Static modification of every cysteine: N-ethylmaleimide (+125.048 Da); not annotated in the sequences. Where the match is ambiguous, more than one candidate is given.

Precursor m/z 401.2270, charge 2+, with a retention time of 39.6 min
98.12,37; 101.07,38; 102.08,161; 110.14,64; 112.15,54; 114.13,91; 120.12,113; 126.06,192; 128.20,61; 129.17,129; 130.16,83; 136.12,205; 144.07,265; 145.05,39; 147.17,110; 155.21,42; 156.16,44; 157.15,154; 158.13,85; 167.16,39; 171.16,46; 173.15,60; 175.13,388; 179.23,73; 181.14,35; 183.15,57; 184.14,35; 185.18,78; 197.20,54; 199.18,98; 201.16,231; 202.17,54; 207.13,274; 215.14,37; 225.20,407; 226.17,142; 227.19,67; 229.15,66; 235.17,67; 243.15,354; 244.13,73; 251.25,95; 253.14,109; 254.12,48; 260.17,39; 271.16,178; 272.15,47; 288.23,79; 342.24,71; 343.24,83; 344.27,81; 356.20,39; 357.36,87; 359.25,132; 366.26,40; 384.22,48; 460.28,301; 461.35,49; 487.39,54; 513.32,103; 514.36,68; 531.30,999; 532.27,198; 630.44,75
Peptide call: (ac)-EVATAIR
Confidence in the match: favoured, 70%
Matched peaks:
y1: 175.13
y2: 288.23
y3: 359.25
y4: 460.28
y5: 531.30
y6: 630.44
b2: 271.16
y1-H2O: 157.15
y5-H2O: 513.32
b2-H2O: 253.14
a1: 144.07
a2: 243.15
y4 13C: 461.35
y5 13C: 532.27

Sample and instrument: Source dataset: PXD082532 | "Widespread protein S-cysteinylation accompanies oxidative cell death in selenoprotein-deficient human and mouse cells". Species in the dataset: Homo sapiens and Mus musculus. Recorded for this sample: extract: in-gel tryptic digest. The digest was prepared with trypsin. Acquisition: HCD on Orbitrap Fusion Lumos. Fragment tolerance: 0.5 m/z.